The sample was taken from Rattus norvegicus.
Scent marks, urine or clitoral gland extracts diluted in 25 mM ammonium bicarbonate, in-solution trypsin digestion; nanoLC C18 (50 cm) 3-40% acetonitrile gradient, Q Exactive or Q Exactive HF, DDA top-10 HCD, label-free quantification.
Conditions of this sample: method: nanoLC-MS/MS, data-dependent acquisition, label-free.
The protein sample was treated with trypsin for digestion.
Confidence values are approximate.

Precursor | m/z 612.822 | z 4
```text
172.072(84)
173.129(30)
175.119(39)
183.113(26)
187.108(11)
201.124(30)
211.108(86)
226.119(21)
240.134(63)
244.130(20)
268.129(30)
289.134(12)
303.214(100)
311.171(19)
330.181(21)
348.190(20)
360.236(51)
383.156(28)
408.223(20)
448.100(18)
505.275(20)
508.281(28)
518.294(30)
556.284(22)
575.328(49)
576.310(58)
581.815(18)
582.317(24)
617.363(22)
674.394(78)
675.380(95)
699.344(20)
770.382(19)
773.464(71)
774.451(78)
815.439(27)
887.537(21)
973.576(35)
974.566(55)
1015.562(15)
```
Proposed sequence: GNLDVDKLNGDWFSIVVASDKR (fairly high)
Theoretical neutral mass: 2447.2445 Da
Intensity explained: 50%
Residues the ladder does not order: G1-N2, L3-F13, S19-D20
Matched peaks:
175.119	y1
303.214	y2
505.275	y4
576.310	y5
675.380	y6
774.451	y7
887.537	y8
974.566	y9
172.072	b2
268.129	b3-NH3
383.156	b4-NH3
173.129	internal-SI-CO
183.113	internal-SI-H2O
201.124	internal-SI
244.130	internal-DK
330.181	internal-FSI-H2O
348.190	internal-FSI